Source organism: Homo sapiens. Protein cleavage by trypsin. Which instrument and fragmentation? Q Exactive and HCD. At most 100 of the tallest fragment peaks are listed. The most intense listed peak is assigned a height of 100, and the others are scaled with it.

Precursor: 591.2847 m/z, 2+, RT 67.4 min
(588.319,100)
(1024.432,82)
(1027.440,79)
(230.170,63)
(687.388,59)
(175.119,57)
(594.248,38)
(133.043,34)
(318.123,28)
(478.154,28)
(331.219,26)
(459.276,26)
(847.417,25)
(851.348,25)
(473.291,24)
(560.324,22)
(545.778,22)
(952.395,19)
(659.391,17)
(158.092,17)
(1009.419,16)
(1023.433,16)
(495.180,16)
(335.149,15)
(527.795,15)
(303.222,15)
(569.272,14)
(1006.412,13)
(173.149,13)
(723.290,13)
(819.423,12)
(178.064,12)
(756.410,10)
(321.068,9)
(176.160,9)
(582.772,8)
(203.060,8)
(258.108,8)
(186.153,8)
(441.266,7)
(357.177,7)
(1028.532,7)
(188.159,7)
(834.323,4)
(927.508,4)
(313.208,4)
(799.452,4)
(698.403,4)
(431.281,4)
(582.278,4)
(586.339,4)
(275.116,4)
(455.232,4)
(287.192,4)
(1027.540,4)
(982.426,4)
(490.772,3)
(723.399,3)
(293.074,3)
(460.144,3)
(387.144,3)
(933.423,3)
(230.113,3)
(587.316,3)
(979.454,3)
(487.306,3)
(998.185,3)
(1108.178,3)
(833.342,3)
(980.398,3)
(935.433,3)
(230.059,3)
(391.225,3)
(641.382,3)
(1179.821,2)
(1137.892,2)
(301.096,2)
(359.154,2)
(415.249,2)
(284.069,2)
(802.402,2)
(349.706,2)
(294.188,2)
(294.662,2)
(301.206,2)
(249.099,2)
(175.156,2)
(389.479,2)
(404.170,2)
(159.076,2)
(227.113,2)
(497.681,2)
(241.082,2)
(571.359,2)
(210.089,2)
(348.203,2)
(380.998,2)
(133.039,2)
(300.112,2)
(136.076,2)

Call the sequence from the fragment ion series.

A neutral mass of 1180.555 Da follows from the precursor at m/z 591.2847 with charge 2+.

The y series goes from the C-terminus, and its starting value is water plus a proton (19.018):
y1 175.119: +156.101 = R
y2 335.149: +160.030 = C(+57.02)
y3 495.180: +160.031 = C(+57.02)
y4 594.248: +99.068 = V
y5 723.290: +129.042 = E
y6 851.348: +128.058 = Q
Last y -> MH+ (whole peptide): 330.21 = T with the terminal +229.16

b series (read from the N-terminus; start 1.007, a proton):
b1 331.219: +330.212 = T with the terminal +229.16
b2 459.276: +128.057 = Q
b3 588.319: +129.043 = E
b4 687.388: +99.069 = V
b5 847.417: +160.029 = C(+57.02)
From the last b ion to the whole peptide (MH+, less water): 316.13 = tentatively C(+57.02) + R, order unknown

The matched peptide reads [TMT6plex]-TQEVC[Carbamidomethyl]C[Carbamidomethyl]R and has a calculated mass of 1180.553 Da.

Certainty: high
Fragment annotation: 175.119 (y1), 335.149 (y2), 495.180 (y3), 594.248 (y4), 723.290 (y5), 851.348 (y6), 331.219 (b1), 459.276 (b2), 588.319 (b3), 687.388 (b4), 847.417 (b5), 158.092 (y1-NH3), 318.123 (y2-NH3), 478.154 (y3-NH3), 833.342 (y6-H2O), 834.323 (y6-NH3), 441.266 (b2-H2O), 303.222 (a1), 431.281 (a2), 560.324 (a3), 659.391 (a4), 819.423 (a5), 582.278 (p-H2O 2+), 582.772 (p-NH3 2+), 230.113 (internal QE-CO), 258.108 (internal QE), 293.074 (internal C[Carbamidomethyl]C[Carbamidomethyl]-CO), 321.068 (internal C[Carbamidomethyl]C[Carbamidomethyl]), 357.177 (internal QEV), 133.043 (imm. C(cam)), 230.170 (whole tag)